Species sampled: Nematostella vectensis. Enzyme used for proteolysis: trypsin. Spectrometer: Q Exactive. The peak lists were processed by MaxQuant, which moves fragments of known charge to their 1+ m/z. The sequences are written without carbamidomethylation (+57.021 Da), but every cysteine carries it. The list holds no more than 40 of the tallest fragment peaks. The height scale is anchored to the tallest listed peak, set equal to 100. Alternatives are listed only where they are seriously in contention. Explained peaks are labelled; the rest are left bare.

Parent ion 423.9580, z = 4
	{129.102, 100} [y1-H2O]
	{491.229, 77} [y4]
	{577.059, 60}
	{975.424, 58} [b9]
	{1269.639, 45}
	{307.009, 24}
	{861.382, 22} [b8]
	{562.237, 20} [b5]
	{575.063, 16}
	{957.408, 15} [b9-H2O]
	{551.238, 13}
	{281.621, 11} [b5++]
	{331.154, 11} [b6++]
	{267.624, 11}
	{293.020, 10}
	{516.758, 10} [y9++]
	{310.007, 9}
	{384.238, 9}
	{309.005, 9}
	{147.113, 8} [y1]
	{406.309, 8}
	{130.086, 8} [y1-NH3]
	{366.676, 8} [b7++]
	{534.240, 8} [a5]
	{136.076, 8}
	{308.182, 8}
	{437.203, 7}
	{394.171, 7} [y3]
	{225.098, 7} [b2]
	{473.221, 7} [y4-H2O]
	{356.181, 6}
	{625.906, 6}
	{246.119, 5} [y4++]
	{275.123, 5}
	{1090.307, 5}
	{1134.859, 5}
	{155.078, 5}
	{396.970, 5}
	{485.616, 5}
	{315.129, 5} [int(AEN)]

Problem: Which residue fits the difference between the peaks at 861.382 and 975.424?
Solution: The difference is 114.042, which corresponds to asparagine (N), residue mass 114.043.

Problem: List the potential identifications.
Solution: HSAEHVAENVKPSCK, probability 99%

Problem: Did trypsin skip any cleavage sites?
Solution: No.

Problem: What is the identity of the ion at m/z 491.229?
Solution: m/z 491.229 is labelled y4, which refers to the last 4 residues (PSCK), charge 1+.